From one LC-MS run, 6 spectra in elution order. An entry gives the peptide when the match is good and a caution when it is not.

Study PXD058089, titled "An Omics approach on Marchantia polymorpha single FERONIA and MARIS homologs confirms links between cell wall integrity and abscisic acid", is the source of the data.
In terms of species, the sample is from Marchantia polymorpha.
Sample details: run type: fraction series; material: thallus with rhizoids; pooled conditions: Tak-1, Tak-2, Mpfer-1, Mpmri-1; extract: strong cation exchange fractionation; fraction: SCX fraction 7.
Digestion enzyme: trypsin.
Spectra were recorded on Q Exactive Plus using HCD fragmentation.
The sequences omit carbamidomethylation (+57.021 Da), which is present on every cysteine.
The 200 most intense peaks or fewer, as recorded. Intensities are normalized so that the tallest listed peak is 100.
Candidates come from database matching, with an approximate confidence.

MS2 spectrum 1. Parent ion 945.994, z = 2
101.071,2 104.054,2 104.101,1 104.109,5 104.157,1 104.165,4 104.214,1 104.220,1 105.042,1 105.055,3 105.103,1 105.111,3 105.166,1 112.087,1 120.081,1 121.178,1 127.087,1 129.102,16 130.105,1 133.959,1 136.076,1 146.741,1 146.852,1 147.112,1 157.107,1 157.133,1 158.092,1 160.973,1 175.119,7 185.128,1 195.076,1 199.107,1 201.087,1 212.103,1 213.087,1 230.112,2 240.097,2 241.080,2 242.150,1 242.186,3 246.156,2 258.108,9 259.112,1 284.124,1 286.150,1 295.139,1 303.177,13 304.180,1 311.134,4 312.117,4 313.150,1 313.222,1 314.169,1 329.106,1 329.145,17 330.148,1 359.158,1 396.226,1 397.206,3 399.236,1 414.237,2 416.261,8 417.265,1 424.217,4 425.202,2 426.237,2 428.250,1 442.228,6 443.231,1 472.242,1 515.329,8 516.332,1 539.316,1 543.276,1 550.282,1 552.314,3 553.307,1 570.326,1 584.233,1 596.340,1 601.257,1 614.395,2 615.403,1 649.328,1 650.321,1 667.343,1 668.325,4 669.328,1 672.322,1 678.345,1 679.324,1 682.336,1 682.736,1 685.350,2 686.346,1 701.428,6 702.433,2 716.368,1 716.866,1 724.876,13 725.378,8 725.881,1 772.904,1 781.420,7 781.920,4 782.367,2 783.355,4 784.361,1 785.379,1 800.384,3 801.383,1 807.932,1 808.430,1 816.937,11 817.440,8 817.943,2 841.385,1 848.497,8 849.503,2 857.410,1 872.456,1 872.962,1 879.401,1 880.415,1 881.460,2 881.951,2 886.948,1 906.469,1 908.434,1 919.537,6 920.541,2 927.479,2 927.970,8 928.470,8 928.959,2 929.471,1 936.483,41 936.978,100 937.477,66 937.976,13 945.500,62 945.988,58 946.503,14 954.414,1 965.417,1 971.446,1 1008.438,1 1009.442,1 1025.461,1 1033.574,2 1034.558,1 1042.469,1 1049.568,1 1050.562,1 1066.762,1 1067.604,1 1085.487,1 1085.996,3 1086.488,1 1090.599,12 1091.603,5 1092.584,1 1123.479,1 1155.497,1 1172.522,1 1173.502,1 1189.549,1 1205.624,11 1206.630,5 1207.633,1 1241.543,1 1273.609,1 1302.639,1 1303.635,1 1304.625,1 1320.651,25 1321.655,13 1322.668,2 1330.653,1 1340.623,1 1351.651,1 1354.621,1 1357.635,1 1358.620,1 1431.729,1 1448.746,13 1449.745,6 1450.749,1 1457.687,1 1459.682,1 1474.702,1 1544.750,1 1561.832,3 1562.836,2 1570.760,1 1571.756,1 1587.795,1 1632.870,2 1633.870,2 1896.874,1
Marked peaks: {"175.119": "y1", "246.156": "y2", "303.177": "y3", "416.261": "y4", "515.329": "y5", "614.395": "y6", "701.428": "y7", "848.497": "y8", "919.537": "y9", "1033.574": "y10", "1090.599": "y11", "1205.624": "y12", "1320.651": "y13", "1448.746": "y14", "724.876": "y14^2+", "1561.832": "y15", "781.420": "y15^2+", "1632.870": "y16", "816.937": "y16^2+", "881.460": "y17^2+", "258.108": "b2", "329.145": "b3", "442.228": "b4", "570.326": "b5", "685.350": "b6", "800.384": "b7", "971.446": "b9", "1042.469": "b10", "1189.549": "b11", "1474.702": "b14", "1587.795": "b15", "157.107": "y1-H2O", "158.092": "y1-NH3", "286.150": "y3-NH3", "399.236": "y4-NH3", "1302.639": "y13-H2O", "1431.729": "y14-NH3", "716.368": "y14-NH3^2+", "772.904": "y15-NH3^2+", "807.932": "y16-H2O^2+", "872.456": "y17-H2O^2+", "240.097": "b2-H2O", "241.080": "b2-NH3", "311.134": "b3-H2O", "312.117": "b3-NH3", "424.217": "b4-H2O", "425.202": "b4-NH3", "552.314": "b5-H2O", "667.343": "b6-H2O", "668.325": "b6-NH3", "782.367": "b7-H2O", "783.355": "b7-NH3", "954.414": "b9-NH3", "1025.461": "b10-NH3", "1172.522": "b11-NH3", "1357.635": "b13-H2O", "1358.620": "b13-NH3", "679.324": "b13-H2O^2+", "1457.687": "b14-NH3", "1570.760": "b15-NH3", "101.071": "a1", "230.112": "a2", "414.237": "a4", "936.483": "prec-H2O^2+", "936.978": "prec-NH3^2+", "157.133": "internal AL-CO", "185.128": "internal AL", "201.087": "internal EA", "242.150": "internal IGA", "242.186": "internal LK", "313.222": "internal ALK", "314.169": "internal EAL", "359.158": "internal KDD", "428.250": "internal ALKD", "472.242": "internal LKDD", "112.087": "imm(R-NH3)", "120.081": "imm(F)", "259.112": "b2 isotope", "304.180": "y3 isotope", "330.148": "b3 isotope", "417.265": "y4 isotope", "443.231": "b4 isotope", "516.332": "y5 isotope", "615.403": "y6 isotope", "669.328": "b6-NH3 isotope", "702.433": "y7 isotope", "716.866": "y14-NH3^2+ isotope", "725.378": "y14^2+ isotope", "725.881": "y14^2+ 2nd isotope", "781.920": "y15^2+ isotope", "784.361": "b7-NH3 isotope", "801.383": "b7 isotope", "808.430": "y16-H2O^2+ isotope", "817.440": "y16^2+ isotope", "817.943": "y16^2+ 2nd isotope", "849.503": "y8 isotope", "872.962": "y17-H2O^2+ isotope", "920.541": "y9 isotope", "937.477": "prec-NH3^2+ isotope", "937.976": "prec-NH3^2+ 2nd isotope", "1091.603": "y11 isotope", "1206.630": "y12 isotope", "1207.633": "y12 2nd isotope", "1303.635": "y13-H2O isotope", "1321.655": "y13 isotope", "1322.668": "y13 2nd isotope", "1449.745": "y14 isotope", "1450.749": "y14 2nd isotope", "1562.836": "y15 isotope", "1571.756": "b15-NH3 isotope", "1633.870": "y16 isotope"}
Sequence: QEALKDDGNAFSVVIGAR isolated at M+1 - 99%
Intensity explained: 70%; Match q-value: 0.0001; Stretches of unproven order: none

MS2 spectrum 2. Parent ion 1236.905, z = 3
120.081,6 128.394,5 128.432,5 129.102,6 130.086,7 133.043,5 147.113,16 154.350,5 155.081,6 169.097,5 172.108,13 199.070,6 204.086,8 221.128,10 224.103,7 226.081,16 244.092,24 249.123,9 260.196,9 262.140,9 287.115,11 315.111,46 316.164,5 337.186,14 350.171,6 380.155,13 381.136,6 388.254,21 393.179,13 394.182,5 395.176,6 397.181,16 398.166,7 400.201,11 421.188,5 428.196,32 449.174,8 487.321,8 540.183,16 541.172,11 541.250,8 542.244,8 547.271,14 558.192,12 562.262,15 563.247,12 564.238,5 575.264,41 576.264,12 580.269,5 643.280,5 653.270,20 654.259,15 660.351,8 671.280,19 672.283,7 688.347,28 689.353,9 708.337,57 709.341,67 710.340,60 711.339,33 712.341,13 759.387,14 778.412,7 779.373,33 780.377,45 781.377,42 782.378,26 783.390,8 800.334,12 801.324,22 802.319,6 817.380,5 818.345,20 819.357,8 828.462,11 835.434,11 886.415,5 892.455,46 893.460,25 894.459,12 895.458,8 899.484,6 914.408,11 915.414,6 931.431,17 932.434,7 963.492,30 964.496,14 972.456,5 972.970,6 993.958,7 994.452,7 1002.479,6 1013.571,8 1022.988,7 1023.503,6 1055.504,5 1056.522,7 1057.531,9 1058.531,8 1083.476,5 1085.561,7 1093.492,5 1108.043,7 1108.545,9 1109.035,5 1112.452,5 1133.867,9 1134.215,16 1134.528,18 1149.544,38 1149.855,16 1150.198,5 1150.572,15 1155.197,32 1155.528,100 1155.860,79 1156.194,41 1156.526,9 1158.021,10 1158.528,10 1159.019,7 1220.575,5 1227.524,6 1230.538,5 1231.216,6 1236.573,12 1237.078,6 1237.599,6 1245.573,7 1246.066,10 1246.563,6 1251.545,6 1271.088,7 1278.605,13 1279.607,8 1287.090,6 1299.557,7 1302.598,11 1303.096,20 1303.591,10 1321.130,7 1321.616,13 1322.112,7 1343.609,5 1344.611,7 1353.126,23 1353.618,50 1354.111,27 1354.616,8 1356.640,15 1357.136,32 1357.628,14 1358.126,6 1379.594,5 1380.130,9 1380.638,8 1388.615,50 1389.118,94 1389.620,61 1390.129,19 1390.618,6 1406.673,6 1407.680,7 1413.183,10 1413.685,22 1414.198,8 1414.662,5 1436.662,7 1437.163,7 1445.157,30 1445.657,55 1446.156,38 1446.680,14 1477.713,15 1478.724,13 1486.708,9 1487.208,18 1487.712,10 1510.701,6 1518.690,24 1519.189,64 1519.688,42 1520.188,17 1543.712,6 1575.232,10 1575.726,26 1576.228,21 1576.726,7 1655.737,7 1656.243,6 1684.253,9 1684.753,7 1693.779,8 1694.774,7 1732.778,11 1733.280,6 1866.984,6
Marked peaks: {"147.113": "y1", "260.196": "y2", "388.254": "y4", "487.321": "y5", "778.412": "y8", "835.434": "y9", "892.455": "y10", "963.492": "y11", "1278.605": "y13", "1406.673": "y14", "1477.713": "y15", "1693.779": "y17", "972.456": "y19^2+", "1022.988": "y20^2+", "1108.043": "y22^2+", "1245.573": "y24^2+", "1302.598": "y25^2+", "1353.126": "y26^2+", "1155.197": "y33^3+", "244.092": "b2", "398.166": "b4", "558.192": "b5", "671.280": "b6", "818.345": "b7", "931.431": "b8", "1002.479": "b9", "129.102": "y1-H2O", "130.086": "y1-NH3", "1575.726": "y16-NH3", "1344.611": "y26-NH3^2+", "1380.130": "y27-NH3^2+", "226.081": "b2-H2O", "380.155": "b4-H2O", "381.136": "b4-NH3", "540.183": "b5-H2O", "541.172": "b5-NH3", "653.270": "b6-H2O", "654.259": "b6-NH3", "800.334": "b7-H2O", "801.324": "b7-NH3", "914.408": "b8-NH3", "315.111": "internal PGC", "421.188": "internal CLF", "428.196": "internal PGCL", "575.264": "internal PGCLF", "688.347": "internal PGCLFI", "120.081": "imm(F)", "133.043": "imm(C(cam))", "576.264": "internal PGCLF isotope", "672.283": "b6 isotope", "689.353": "internal PGCLFI isotope", "893.460": "y10 isotope", "894.459": "y10 2nd isotope", "895.458": "y10 3rd isotope", "915.414": "b8-NH3 isotope", "932.434": "b8 isotope", "964.496": "y11 isotope", "1108.545": "y22^2+ isotope", "1155.528": "y33^3+ isotope", "1155.860": "y33^3+ 2nd isotope", "1156.194": "y33^3+ 3rd isotope", "1246.066": "y24^2+ isotope", "1246.563": "y24^2+ 2nd isotope", "1279.607": "y13 isotope", "1303.096": "y25^2+ isotope", "1303.591": "y25^2+ 2nd isotope", "1353.618": "y26^2+ isotope", "1354.111": "y26^2+ 2nd isotope", "1354.616": "y26^2+ 3rd isotope", "1380.638": "y27-NH3^2+ isotope", "1407.680": "y14 isotope", "1478.724": "y15 isotope", "1576.726": "y16-NH3 isotope", "1694.774": "y17 isotope"}
Sequence: ENPGCLFIATNCDAVTHLTDAQEWAGGGSM[Oxidation]VGAIK isolated at M+2 - 75%; or ENPGCLFIATN[Deamidated]CDAVTHLTDAQEWAGGGSM[Oxidation]VGAIK isolated at M+1 - 25%
Either deamidation, or the instrument picked a heavier isotope.

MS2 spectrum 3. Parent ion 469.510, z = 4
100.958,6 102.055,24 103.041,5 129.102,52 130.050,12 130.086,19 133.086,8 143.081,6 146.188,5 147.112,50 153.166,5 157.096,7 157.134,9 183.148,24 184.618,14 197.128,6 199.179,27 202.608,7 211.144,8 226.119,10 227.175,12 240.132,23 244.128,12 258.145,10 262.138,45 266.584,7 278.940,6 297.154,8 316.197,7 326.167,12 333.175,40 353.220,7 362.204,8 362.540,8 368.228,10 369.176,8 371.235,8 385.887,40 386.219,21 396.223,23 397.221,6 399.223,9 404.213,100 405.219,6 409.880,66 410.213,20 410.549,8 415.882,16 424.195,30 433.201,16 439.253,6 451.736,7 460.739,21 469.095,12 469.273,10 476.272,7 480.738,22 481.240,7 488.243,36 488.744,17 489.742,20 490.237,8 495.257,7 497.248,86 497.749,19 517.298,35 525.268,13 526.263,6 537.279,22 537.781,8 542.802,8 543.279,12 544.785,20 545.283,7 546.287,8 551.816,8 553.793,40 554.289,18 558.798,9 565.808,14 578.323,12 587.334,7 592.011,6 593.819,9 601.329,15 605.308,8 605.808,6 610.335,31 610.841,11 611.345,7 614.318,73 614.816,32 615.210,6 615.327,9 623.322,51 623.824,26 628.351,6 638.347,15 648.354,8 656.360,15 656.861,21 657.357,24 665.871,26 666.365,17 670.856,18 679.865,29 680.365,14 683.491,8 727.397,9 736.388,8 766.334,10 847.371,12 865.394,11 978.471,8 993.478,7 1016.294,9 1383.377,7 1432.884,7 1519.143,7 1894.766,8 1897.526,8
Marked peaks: {"147.112": "y1", "262.138": "y2", "333.175": "y3", "404.213": "y4", "202.608": "y4^2+", "517.298": "y5", "993.478": "y9", "497.248": "y9^2+", "553.793": "y10^2+", "610.335": "y11^2+", "258.145": "b2", "543.279": "b5", "656.360": "b6", "623.322": "b11^2+", "679.865": "b12^2+", "129.102": "y1-H2O", "130.086": "y1-NH3", "244.128": "y2-H2O", "766.334": "y7-NH3", "488.243": "y9-H2O^2+", "544.785": "y10-H2O^2+", "601.329": "y11-H2O^2+", "240.132": "b2-H2O", "297.154": "b3-H2O", "396.223": "b4-H2O", "525.268": "b5-H2O", "638.347": "b6-H2O", "614.318": "b11-H2O^2+", "670.856": "b12-H2O^2+", "727.397": "b13-H2O^2+", "102.055": "a1", "143.081": "internal AA", "157.096": "internal GV", "183.148": "internal LP-CO", "199.179": "internal LI-CO", "211.144": "internal LP", "227.175": "internal LI", "399.223": "internal GVEL", "405.219": "y4 isotope", "488.744": "y9-H2O^2+ isotope", "497.749": "y9^2+ isotope", "545.283": "y10-H2O^2+ isotope", "610.841": "y11^2+ isotope", "611.345": "y11^2+ 2nd isotope", "614.816": "b11-H2O^2+ isotope", "623.824": "b11^2+ isotope", "680.365": "b12^2+ isotope"}
Sequence: EKGVELILPIDILAADK with a calcium ion in place of two protons (+37.947 Da); the site is not settled - 90%

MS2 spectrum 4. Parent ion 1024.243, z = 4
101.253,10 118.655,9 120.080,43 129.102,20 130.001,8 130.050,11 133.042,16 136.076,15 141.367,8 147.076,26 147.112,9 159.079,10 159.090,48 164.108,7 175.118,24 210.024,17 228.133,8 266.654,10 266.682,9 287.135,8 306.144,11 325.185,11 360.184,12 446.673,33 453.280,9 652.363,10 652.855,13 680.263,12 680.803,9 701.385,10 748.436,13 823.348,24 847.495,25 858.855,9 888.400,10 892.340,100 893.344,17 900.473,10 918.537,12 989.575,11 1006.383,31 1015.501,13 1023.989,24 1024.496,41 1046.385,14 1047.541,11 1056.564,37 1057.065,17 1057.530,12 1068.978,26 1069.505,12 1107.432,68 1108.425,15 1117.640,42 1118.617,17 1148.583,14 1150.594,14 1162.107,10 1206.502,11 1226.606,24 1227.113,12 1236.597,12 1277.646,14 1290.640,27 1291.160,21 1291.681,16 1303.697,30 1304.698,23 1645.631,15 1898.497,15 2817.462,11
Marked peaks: {"175.118": "y1", "680.263": "y5", "892.340": "y7", "446.673": "y7^2+", "1006.383": "y8", "1107.432": "y9", "1206.502": "y10", "748.436": "b7", "847.495": "b8", "918.537": "b9", "989.575": "b10", "1117.640": "b11", "1303.697": "b12", "652.363": "b12^2+", "1056.564": "b21^2+", "1047.541": "b21-H2O^2+", "1023.989": "prec^4+", "228.133": "internal GVA", "325.185": "internal PGVA", "453.280": "internal PGVAK", "120.080": "imm(F)", "133.042": "imm(C(cam))", "159.090": "imm(W)", "893.344": "y7 isotope", "1057.065": "b21^2+ isotope", "1304.698": "b12 isotope"}
Sequence: VVDLAHLVAAQWPGVAKPSGDPLEEFCVTNPDTDECR isolated at M+1 - 90%
Intensity explained: 52%; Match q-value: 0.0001; Stretches of unproven order: V1-L7, P13-D21, P22-C27, P31-D32, T33-C36

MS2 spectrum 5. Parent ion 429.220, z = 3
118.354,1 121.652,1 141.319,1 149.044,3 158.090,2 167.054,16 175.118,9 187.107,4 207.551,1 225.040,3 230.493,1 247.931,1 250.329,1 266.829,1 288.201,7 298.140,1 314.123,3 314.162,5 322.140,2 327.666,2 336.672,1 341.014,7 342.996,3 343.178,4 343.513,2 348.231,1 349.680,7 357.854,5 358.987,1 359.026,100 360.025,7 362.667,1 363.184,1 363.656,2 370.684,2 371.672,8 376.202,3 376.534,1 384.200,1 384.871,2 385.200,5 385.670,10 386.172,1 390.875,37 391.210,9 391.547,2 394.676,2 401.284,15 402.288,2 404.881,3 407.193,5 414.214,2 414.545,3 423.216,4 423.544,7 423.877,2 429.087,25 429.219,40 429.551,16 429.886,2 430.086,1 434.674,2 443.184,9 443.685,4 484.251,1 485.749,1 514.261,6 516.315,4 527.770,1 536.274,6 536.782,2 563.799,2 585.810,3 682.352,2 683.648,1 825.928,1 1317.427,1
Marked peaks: {"175.118": "y1", "288.201": "y2", "401.284": "y3", "485.749": "y8^2+", "536.274": "y9^2+", "357.854": "y9^3+", "585.810": "y10^2+", "390.875": "y10^3+", "158.090": "y1-NH3", "298.140": "b3-H2O", "187.107": "a2", "423.216": "prec-H2O^3+", "423.544": "prec-NH3^3+", "429.219": "prec^3+", "391.210": "y10^3+ isotope", "391.547": "y10^3+ 2nd isotope", "402.288": "y3 isotope", "423.877": "prec-NH3^3+ isotope", "429.551": "prec^3+ isotope", "429.886": "prec^3+ 2nd isotope"}
Sequence: DVTLGFVDLLR + a calcium ion in place of two protons (+37.947 Da) (site open) - 90%

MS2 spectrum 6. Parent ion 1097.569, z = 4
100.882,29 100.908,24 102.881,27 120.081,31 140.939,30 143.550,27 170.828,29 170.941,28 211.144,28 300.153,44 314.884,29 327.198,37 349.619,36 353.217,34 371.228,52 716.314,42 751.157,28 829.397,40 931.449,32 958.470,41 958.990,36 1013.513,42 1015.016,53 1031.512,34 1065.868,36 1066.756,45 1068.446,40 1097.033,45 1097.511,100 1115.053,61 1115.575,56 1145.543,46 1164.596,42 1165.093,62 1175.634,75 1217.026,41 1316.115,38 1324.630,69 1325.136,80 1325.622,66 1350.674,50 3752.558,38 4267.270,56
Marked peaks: {"958.470": "y17^2+", "1015.016": "y18^2+", "1115.053": "y20^2+", "1164.596": "y21^2+", "1175.634": "b10", "120.081": "imm(F)", "1165.093": "y21^2+ isotope"}
Sequence: LLDPPLHEFLPEGDIEEIVAELAAETGVEEEEILNRVEK isolated at M+2 - 60%